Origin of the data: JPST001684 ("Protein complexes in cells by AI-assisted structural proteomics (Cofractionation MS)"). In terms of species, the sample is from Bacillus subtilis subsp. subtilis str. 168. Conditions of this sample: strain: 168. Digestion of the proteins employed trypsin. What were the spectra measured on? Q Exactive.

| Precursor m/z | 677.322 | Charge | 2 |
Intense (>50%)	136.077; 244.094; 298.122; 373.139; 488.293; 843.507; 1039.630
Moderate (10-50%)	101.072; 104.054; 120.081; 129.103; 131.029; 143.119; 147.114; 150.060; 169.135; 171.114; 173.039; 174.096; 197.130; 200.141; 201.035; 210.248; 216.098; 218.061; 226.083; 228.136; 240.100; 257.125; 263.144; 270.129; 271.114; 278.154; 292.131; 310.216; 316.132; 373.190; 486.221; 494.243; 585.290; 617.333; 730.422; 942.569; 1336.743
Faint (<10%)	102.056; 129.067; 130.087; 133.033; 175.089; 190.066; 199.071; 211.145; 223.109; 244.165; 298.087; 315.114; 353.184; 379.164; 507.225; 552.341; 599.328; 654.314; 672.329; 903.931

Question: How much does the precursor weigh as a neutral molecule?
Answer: First m/z − 1.00728, then × 2: 1352.629 Da.

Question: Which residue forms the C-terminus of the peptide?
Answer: Methionine (M).

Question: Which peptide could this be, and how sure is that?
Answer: NEELVSYQQLM
Probability correct: 99%

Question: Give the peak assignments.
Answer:
m/z 101.07: imm(Q)
m/z 102.06: imm(E)
m/z 104.05: imm(M)
m/z 136.08: imm(Y)
m/z 150.06: y1+
m/z 216.10: a2+
m/z 226.08: b2-H2O+
m/z 244.09: b2+
m/z 263.14: y2+
m/z 373.14: b3+
m/z 379.16: int(SYQ)
m/z 486.22: b4+
m/z 507.23: int(SYQQ)
m/z 585.29: b5+
m/z 654.31: b6-H2O+
m/z 672.33: b6+

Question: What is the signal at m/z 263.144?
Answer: You are looking at y2+ at m/z 263.144, which corresponds to the last 2 residues (LM), charge 1+.

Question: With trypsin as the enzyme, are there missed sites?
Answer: No.

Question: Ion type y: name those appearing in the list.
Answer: y1 and y2.